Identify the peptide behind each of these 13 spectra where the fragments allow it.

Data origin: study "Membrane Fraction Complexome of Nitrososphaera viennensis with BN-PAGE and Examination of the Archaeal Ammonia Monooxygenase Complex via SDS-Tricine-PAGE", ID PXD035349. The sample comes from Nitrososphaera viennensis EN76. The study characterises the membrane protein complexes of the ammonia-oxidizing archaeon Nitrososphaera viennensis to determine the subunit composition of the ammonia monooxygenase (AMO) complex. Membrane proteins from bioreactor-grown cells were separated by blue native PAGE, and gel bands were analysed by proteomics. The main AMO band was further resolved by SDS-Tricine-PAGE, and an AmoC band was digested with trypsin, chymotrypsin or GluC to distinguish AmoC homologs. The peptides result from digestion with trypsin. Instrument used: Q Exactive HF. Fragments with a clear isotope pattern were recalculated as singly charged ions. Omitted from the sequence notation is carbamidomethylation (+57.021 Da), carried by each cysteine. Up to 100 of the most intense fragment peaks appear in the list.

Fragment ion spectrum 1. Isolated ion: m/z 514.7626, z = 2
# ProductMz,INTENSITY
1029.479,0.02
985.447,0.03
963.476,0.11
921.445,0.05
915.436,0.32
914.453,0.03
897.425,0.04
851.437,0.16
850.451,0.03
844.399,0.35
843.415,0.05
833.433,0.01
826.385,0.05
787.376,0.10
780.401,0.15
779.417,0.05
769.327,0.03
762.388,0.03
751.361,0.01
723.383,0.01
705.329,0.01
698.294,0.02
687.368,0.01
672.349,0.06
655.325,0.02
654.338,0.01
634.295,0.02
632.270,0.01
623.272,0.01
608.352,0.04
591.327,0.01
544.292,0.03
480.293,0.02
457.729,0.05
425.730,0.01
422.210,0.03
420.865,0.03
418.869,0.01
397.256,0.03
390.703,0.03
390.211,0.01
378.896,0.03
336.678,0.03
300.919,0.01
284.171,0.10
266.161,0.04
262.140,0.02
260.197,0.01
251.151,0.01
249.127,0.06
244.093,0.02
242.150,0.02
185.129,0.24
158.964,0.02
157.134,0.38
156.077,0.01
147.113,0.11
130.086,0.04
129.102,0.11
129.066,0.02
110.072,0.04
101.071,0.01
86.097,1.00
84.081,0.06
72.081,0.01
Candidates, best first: unassigned
Neutral mass: 1027.511 Da

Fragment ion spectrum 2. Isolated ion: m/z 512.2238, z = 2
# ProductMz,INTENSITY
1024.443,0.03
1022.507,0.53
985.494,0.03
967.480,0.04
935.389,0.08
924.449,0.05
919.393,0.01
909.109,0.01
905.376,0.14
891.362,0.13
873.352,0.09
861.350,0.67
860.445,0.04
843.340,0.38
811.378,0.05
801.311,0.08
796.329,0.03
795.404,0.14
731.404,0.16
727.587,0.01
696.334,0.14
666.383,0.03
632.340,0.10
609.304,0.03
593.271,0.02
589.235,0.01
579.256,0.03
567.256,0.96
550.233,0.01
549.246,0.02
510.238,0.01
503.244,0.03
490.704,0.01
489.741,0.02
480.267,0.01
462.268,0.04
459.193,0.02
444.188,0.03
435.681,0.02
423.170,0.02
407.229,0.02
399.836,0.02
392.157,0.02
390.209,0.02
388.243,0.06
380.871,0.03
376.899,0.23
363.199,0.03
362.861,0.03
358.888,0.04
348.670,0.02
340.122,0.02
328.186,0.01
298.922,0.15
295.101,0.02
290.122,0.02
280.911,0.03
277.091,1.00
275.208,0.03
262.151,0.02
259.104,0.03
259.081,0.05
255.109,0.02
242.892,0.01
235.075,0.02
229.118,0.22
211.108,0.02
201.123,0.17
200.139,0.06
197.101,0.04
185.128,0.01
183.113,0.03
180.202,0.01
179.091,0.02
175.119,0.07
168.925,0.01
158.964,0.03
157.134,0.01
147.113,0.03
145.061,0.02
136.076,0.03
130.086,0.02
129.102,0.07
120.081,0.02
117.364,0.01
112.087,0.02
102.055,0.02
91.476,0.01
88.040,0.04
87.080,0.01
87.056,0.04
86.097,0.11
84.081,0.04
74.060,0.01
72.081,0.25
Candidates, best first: none found
Neutral mass: 1022.433 Da

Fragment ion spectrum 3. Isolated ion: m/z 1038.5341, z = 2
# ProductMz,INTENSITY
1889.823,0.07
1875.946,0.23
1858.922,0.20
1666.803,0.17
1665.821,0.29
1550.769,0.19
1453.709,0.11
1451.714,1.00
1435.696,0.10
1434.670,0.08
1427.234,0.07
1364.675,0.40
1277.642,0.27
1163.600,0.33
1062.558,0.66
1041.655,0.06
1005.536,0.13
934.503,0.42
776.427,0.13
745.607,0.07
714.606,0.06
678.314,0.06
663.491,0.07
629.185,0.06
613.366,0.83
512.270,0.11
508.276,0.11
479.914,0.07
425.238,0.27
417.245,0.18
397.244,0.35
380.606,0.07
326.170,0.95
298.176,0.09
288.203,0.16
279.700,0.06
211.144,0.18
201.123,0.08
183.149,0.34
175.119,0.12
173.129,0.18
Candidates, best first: no confident match
Neutral mass: 2075.054 Da

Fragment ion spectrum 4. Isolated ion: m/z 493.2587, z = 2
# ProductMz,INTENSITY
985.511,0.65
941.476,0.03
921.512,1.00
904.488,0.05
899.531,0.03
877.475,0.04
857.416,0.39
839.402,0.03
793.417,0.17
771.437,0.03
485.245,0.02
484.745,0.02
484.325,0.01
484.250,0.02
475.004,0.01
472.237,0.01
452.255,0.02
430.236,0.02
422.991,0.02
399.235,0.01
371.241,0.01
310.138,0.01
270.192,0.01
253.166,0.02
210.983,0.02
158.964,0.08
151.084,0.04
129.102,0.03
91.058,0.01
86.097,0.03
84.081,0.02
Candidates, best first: none found
Neutral mass: 984.503 Da

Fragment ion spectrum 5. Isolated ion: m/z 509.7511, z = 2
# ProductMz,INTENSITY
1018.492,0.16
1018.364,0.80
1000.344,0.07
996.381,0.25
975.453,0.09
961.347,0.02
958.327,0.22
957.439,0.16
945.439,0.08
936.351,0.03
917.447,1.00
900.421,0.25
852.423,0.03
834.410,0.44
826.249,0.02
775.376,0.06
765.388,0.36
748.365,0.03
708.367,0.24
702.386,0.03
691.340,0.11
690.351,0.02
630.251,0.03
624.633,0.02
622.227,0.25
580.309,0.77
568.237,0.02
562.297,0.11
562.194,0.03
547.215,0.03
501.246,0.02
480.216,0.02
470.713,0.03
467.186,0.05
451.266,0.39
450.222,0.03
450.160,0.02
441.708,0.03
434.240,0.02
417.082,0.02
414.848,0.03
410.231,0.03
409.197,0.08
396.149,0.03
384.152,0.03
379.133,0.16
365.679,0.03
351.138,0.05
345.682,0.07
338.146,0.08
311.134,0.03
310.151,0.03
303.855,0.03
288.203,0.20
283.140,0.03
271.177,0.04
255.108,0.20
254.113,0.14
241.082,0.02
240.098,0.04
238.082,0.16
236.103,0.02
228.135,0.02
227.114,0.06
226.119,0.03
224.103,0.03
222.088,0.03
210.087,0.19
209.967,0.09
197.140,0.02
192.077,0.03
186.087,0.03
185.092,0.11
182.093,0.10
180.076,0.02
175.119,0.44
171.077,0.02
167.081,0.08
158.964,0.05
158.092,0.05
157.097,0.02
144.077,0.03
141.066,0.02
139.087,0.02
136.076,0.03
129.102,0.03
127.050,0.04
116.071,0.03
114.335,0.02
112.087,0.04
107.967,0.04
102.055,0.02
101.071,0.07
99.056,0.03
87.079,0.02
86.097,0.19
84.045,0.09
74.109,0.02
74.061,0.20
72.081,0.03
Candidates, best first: none found
Neutral mass: 1017.488 Da

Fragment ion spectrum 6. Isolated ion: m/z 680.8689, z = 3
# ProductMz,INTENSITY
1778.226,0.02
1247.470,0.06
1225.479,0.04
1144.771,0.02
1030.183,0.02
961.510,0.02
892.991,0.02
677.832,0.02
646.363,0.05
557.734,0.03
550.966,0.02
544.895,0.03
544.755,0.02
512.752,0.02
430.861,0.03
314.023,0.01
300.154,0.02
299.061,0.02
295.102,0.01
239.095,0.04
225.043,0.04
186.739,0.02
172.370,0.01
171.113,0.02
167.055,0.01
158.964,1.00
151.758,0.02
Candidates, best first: no peptide assigned
Neutral mass: 2039.585 Da

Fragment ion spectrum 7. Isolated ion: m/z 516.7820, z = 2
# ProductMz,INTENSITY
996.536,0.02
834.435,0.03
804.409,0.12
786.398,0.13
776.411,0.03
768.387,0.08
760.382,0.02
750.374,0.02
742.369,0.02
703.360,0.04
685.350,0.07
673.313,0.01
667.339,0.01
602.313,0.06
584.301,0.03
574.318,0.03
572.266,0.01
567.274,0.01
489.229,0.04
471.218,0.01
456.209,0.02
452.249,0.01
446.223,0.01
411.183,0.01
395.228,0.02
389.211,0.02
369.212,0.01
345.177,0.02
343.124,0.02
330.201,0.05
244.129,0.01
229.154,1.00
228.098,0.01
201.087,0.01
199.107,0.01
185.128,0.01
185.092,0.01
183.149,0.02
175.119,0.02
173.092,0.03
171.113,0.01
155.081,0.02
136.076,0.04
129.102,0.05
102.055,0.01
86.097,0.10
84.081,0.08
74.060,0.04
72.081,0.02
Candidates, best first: not identified
Neutral mass: 1031.549 Da

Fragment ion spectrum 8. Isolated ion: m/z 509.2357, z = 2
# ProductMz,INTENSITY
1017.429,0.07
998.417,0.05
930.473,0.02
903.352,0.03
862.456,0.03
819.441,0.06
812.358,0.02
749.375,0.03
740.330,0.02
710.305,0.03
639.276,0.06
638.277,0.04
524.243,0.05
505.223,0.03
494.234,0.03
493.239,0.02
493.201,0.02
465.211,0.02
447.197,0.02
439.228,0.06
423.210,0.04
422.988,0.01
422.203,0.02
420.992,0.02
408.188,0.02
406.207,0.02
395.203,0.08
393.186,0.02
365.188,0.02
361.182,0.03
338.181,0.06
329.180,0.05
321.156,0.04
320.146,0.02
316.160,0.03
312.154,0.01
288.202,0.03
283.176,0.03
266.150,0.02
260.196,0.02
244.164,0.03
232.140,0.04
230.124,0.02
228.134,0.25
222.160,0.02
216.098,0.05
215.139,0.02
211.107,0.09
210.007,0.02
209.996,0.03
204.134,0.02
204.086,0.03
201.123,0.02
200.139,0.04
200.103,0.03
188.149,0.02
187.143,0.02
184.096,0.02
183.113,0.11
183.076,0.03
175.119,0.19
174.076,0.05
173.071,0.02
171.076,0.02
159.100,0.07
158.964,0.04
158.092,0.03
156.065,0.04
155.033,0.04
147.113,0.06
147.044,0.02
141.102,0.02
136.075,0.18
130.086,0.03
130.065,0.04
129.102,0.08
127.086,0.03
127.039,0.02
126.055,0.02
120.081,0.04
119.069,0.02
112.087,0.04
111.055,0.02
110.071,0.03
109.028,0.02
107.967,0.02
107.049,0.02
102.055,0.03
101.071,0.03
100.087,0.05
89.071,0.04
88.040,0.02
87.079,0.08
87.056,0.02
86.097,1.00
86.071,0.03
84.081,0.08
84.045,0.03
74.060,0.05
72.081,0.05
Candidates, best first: no confident match
Neutral mass: 1016.457 Da

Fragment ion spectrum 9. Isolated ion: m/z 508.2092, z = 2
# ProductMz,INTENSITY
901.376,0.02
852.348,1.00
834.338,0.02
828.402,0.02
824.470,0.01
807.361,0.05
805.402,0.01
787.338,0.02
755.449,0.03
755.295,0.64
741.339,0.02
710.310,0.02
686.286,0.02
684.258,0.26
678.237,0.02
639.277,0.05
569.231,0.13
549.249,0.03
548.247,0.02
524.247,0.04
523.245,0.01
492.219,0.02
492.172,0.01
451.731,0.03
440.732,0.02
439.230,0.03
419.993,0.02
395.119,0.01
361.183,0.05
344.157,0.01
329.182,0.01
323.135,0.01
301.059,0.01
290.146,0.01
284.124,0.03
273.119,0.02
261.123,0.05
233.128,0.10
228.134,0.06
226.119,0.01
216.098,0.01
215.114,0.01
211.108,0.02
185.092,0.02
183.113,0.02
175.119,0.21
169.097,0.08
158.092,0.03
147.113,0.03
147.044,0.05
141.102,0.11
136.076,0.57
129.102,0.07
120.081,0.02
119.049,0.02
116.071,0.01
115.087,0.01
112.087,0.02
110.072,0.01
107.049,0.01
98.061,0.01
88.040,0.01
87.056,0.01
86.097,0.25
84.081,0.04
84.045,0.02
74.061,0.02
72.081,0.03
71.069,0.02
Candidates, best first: unidentified
Neutral mass: 1014.404 Da

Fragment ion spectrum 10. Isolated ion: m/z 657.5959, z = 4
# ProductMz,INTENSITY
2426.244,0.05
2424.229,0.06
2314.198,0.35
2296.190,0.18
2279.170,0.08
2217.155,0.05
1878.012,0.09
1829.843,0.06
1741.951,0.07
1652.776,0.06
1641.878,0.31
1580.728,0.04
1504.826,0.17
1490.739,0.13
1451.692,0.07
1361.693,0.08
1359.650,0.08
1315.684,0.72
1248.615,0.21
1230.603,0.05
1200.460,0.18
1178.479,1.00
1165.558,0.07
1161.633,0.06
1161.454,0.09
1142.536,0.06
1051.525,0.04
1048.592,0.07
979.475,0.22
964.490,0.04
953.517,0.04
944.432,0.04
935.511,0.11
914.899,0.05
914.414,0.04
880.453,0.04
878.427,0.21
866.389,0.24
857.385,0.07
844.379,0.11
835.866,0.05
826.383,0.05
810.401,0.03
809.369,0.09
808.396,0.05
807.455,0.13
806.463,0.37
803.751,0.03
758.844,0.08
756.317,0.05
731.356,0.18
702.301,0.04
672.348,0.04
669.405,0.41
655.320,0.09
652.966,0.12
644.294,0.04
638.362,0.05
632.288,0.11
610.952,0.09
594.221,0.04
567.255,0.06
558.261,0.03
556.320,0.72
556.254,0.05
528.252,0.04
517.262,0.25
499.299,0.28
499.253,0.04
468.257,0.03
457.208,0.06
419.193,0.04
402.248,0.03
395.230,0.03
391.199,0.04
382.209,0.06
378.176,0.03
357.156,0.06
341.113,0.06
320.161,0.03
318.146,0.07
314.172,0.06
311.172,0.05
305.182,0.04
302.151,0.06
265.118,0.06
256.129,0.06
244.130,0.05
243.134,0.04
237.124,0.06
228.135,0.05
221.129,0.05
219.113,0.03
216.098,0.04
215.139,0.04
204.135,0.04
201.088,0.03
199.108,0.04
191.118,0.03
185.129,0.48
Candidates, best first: no confident match
Neutral mass: 2626.354 Da

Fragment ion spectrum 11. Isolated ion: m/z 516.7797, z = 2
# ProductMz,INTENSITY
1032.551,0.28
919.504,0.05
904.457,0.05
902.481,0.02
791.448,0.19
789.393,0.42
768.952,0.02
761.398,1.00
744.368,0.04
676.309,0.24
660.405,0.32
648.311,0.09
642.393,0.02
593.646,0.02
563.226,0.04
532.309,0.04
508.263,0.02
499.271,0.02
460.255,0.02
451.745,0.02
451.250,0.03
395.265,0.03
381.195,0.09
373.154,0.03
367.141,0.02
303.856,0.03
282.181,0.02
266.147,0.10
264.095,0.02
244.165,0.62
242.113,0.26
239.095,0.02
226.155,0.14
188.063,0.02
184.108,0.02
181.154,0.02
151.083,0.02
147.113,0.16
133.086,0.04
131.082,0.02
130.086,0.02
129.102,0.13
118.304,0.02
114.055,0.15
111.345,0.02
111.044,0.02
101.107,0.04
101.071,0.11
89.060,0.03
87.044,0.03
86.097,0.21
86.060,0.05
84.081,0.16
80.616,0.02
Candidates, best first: unassigned
Neutral mass: 1031.545 Da

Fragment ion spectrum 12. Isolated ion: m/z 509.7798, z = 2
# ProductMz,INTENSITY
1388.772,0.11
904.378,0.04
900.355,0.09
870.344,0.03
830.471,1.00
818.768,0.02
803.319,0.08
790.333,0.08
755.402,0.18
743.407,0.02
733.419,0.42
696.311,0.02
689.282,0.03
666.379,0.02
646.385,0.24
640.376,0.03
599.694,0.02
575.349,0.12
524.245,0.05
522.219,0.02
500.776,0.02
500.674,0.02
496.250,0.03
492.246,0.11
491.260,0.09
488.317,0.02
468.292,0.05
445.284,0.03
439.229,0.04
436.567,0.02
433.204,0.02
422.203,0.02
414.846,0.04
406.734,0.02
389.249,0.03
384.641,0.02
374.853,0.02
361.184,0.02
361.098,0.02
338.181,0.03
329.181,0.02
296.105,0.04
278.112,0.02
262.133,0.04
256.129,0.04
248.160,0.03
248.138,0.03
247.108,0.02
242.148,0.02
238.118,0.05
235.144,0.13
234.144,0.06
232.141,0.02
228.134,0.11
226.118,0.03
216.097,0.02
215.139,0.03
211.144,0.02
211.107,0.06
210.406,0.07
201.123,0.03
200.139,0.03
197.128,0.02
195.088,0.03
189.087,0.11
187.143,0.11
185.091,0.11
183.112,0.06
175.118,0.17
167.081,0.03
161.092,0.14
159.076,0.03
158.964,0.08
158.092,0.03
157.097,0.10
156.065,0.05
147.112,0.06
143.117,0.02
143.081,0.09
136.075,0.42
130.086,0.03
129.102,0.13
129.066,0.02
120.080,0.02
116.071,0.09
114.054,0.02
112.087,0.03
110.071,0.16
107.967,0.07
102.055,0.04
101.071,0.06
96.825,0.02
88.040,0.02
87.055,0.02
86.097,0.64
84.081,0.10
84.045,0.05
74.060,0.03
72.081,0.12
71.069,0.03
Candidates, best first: no peptide assigned
Neutral mass: 1017.545 Da

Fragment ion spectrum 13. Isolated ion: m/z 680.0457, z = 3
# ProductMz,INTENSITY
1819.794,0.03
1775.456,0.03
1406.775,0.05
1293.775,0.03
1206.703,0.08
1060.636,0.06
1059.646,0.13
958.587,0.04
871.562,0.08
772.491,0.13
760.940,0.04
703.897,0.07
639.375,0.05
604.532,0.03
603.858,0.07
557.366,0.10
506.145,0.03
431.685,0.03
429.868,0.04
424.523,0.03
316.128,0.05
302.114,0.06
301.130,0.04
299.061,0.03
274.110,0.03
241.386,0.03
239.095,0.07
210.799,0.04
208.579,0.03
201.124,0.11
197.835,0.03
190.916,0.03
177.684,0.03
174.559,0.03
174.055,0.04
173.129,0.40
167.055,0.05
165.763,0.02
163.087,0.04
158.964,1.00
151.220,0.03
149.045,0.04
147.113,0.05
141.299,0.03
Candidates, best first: unassigned
Neutral mass: 2037.115 Da